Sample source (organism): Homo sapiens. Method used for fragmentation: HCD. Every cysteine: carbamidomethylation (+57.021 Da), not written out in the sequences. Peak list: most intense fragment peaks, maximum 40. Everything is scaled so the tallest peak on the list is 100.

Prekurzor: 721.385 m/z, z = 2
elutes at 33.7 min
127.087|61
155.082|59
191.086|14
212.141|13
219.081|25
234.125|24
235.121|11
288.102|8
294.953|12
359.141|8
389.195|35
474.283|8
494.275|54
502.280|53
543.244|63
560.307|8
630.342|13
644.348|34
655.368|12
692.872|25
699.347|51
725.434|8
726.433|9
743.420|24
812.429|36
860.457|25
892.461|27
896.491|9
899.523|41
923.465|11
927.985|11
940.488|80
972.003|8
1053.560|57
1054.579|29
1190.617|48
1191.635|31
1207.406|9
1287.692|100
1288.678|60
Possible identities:
1. GPPHLQIRPPSQD, almost certain
Mods: none
Explained intensity: 69%
Observed mass: 1440.755 Da
Order taken from the database: P9-D13
Ions assigned:
- a2, 127.087
- b2, 155.082
- b3-H2O, 234.125
- PH internal, 235.121
- b4, 389.195
- a5, 474.283
- b5, 502.280
- y5, 543.244
- b6, 630.342
- y11^2, 644.348
- y12^2, 692.872
- y6, 699.347
- b7, 743.420
- y7, 812.429
- b8, 899.523
- y8-NH3, 923.465
- y8, 940.488
- y9, 1053.560
- y10, 1190.617
- y11, 1287.692